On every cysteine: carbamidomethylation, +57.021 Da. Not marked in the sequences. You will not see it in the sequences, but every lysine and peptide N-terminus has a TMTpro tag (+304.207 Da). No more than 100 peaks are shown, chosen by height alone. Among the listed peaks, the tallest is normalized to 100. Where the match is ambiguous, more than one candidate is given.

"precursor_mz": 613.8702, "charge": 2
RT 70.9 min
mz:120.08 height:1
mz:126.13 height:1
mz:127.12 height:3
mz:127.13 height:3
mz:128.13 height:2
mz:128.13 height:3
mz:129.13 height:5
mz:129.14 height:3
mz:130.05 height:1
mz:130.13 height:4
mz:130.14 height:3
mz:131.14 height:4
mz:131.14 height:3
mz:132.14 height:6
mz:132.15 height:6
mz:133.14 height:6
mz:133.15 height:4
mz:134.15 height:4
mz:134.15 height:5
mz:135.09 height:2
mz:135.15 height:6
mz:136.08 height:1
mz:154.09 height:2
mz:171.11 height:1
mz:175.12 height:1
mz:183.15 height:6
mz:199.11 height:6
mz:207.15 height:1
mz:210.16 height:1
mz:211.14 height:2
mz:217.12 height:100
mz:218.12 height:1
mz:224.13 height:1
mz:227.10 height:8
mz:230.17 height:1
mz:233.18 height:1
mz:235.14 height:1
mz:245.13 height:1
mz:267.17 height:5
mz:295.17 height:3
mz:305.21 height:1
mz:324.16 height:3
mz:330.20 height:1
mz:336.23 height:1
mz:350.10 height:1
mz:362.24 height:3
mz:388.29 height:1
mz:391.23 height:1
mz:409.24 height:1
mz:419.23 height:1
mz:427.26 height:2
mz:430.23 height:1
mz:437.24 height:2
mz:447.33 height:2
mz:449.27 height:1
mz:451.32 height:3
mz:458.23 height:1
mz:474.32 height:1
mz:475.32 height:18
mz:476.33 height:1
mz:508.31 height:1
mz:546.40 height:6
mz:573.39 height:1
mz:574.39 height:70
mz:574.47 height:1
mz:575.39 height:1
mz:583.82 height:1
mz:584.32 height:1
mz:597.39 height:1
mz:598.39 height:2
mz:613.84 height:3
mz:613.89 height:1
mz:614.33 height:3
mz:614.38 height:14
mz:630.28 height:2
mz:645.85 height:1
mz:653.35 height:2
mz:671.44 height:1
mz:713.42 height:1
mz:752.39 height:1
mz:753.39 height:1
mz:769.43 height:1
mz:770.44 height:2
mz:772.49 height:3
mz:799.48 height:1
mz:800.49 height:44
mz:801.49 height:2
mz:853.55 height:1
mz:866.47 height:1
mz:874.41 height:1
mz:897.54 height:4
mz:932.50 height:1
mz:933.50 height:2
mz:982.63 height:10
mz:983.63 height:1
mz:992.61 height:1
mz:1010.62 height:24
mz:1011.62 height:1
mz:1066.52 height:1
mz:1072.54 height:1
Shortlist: {"GLVPEPLPT": 0.99}
Mods: only the fixed ones | Molecular formula: C51[13C]7H96N10[15N]2O16 | Monoisotopic mass: 1225.7243 Da | Precursor mass error: +1.3 ppm | Cleavages seen: 7 of 8 | Taxon: Mus musculus | Measured neutral mass: 1225.726 Da | Residues whose order the peaks leave open: P8-T9
Annotated peaks: y2+ 217.12; y3+ 330.20; y4+ 427.26; y6+ 653.35; b1+ 362.24; b2+ 475.32; b3+ 574.39; b4+ 671.44; b5+ 800.49; b6+ 897.54; b7+ 1010.62; y2-H2O+ 199.11; y4-H2O+ 409.24; b7-H2O+ 992.61; a2+ 447.33; a3+ 546.40; a5+ 772.49; a7+ 982.63; int. PL-CO 183.15; int. PL 211.14; int. PE 227.10; int. PEP 324.16; int. PEPL 437.24; intact tag 305.21; reporter 126.13; reporter 127.12; reporter 127.13; reporter 128.13; reporter 128.13; reporter 129.13; reporter 129.14; reporter 130.13; reporter 130.14; reporter 131.14; reporter 131.14; reporter 132.14; reporter 132.15; reporter 133.14; reporter 133.15; reporter 134.15; reporter 134.15; reporter 135.15; y2+ M+1 218.12; b2+ M+1 476.33; b3+ M+1 575.39; b5+ M+1 801.49; a7+ M+1 983.63; b7+ M+1 1011.62

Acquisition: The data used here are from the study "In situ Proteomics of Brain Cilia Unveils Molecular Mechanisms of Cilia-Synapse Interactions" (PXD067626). Species of origin: Mus musculus. Digestion protease: trypsin. MS/MS fragmentation: HCD.